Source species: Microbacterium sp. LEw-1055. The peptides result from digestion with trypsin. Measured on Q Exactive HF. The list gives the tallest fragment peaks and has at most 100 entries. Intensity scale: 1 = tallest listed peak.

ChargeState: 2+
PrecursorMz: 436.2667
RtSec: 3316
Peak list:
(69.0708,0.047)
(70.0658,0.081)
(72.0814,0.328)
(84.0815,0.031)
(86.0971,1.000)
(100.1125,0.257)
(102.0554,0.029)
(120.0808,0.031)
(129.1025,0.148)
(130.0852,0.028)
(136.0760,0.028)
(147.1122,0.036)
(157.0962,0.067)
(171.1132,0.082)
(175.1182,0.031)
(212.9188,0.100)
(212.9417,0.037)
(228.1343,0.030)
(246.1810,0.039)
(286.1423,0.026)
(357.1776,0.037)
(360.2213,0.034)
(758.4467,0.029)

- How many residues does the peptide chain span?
  The peptide has 8 residues.

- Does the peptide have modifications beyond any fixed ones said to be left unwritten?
  No, none to report.

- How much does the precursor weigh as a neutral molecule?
  870.519 Da, from (m/z − 1.00728) × 2.

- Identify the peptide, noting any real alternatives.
  IGVELNVK, very strong, 99%

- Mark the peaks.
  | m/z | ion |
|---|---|
| 86.0971 | imm(L/I) |
| 72.0814 | imm(V) |
| 129.1025 | y1-H2O |
| 171.1132 | b2 |
| 157.0962 | int GV |
| 246.1810 | y2 |
| 357.1776 | int ELN |
| 147.1122 | y1 |
| 360.2213 | y3 |
| 84.0815 | imm(K-NH3) |
| 228.1343 | int LN |
| 102.0554 | imm(E) |
| 758.4467 | y7 |
| 130.0852 | y1-NH3 |

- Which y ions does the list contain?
  y1, y2, y3 and y7.

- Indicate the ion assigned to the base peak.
  m/z 86.0971 is assigned as imm(L/I), that is, the immonium ion of leucine or isoleucine.

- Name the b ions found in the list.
  b2.